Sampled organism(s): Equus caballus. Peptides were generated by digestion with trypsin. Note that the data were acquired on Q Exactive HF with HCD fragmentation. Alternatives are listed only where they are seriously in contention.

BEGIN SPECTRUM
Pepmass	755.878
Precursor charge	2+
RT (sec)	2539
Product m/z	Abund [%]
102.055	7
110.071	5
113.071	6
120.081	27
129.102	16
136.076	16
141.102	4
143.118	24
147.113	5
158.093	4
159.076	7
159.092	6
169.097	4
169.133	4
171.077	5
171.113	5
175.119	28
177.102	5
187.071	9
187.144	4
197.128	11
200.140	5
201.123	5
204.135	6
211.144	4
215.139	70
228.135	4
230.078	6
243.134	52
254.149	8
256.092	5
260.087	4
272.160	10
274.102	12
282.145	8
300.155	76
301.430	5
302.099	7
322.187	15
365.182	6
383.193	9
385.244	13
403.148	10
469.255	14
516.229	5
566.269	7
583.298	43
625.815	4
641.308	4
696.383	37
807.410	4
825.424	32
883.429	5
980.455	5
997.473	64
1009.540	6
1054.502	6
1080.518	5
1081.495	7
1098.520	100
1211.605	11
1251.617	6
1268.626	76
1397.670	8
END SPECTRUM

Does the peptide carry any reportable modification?
Yes, carbamidomethylation on D6.

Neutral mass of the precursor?
1509.741 Da = 2 × (m/z − 1.00728).

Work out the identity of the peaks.
102.06 imm. E; 120.08 imm. F; 143.12 internal GL-CO; 158.09 y1-NH3; 159.08 internal EG-CO; 171.11 internal GL; 175.12 y1; 187.07 internal EG; 200.14 internal IN-CO; 215.14 a2; 228.14 internal IN; 243.13 b2; 256.09 internal TD(+57.02)-H2O; 272.16 a3; 274.10 internal TD(+57.02); 282.15 b3-H2O; 300.16 b3; 302.10 internal D(+57.02)E; 322.19 y2; 403.15 internal TD(+57.02)E; 469.26 y3; 516.23 internal LTD(+57.02)E; 566.27 y4-NH3; 583.30 y4; 625.82 y10-H2O²⁺; 696.38 y5; 807.41 y6-H2O; 825.42 y6; 980.46 y7-NH3; 997.47 y7; 1080.52 y8-H2O; 1081.50 y8-NH3; 1098.52 y8; 1211.61 y9; 1268.63 y10; 1397.67 y11

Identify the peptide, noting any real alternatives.
1. LEGLTD(+57.02)EINFFR (prob. 90%)

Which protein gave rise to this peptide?
Keratin, type II cytoskeletal 8 (KRT8, A0A5F5PVN6), residues 220 to 231.

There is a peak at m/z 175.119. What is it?
What appears at m/z 175.119 is y1, namely the last residue (R), charge 1+.

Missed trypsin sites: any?
There are none.

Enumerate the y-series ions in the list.
y1, y2, y3, y4, y5, y6, y7, y8, y9, y10 and y11.